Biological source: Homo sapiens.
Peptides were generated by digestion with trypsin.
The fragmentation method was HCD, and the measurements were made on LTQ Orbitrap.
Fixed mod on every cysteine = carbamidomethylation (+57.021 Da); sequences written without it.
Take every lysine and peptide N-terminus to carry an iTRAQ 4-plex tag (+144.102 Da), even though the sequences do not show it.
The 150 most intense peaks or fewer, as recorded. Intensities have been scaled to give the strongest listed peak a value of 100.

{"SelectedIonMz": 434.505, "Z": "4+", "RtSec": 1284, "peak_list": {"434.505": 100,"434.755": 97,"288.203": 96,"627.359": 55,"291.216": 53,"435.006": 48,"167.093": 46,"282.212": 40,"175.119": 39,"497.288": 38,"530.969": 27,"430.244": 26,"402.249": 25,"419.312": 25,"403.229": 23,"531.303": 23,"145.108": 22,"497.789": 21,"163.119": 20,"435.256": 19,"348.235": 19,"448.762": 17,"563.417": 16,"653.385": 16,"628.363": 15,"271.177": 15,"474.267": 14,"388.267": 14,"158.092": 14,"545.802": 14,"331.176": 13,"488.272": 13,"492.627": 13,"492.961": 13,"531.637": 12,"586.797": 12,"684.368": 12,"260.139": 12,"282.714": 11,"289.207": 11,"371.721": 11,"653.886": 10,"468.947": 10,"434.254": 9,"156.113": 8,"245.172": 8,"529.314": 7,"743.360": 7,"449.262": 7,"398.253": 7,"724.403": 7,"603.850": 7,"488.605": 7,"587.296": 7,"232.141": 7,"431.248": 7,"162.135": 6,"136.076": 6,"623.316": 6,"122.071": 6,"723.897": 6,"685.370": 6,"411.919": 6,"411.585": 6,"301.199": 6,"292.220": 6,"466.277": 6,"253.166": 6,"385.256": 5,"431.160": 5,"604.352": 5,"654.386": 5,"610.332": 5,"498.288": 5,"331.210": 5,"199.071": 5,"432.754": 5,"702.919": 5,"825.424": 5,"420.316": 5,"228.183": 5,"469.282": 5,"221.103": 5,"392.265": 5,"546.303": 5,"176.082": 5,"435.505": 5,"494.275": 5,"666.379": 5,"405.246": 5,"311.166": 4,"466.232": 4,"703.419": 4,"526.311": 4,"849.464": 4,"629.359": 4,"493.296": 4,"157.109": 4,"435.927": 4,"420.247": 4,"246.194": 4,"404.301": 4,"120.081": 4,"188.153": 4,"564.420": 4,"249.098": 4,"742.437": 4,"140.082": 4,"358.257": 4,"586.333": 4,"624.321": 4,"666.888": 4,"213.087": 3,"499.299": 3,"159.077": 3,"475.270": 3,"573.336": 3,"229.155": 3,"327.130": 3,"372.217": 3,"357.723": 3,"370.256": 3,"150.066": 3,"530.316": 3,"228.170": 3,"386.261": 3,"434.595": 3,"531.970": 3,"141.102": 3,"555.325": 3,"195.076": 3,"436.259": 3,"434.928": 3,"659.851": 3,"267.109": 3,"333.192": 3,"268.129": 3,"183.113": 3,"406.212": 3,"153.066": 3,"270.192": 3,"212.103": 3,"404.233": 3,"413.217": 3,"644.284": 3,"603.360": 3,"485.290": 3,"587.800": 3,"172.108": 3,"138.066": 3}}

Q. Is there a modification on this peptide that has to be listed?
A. No, none.

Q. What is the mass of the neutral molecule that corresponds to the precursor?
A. Multiplying (m/z − 1.00728) by 4 gives a neutral mass of 1733.991 Da.

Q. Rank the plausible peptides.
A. DAVVGRPSMDKK - 0.99

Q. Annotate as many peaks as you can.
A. a1 = 232.141; b1 = 260.139; y2++ = 282.212; y2++ isotope = 282.714; y1 = 291.216; y1 isotope = 292.220; b2 = 331.176; y3-NH3++ = 331.210; b6++ = 371.721; a3 = 402.249; y4++ = 405.246; b7++ = 420.247; b3 = 430.244; int. PSMD = 431.160; b3 isotope = 431.248; prec++++ = 434.505; prec++++ isotope = 434.755; prec++++ 2nd isotope = 435.006; prec++++ 3rd isotope = 435.256; y5++ = 448.762; y5++ isotope = 449.262; y10+++ = 468.947; y10+++ isotope = 469.282; y11+++ = 492.627; y11+++ isotope = 492.961; y11+++ 2nd isotope = 493.296; y6++ = 497.288; y6++ isotope = 497.789; y6++ 2nd isotope = 498.288; b4 = 529.314; b4 isotope = 530.316; y2 = 563.417; y2 isotope = 564.420; b5 = 586.333; b10++ = 586.797; b10++ isotope = 587.296; b10++ 2nd isotope = 587.800; y8++ = 603.850; y8++ isotope = 604.352; y9++ = 653.385; y9++ isotope = 653.886; y9++ 2nd isotope = 654.386; y10++ = 702.919; y10++ isotope = 703.419; b6 = 742.437

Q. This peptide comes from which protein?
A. Atlastin-3 (ATL3, Q6DD88), residues 528 to 539.

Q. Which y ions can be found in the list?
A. y1, y2, y4, y5, y6, y8, y9, y10 and y11.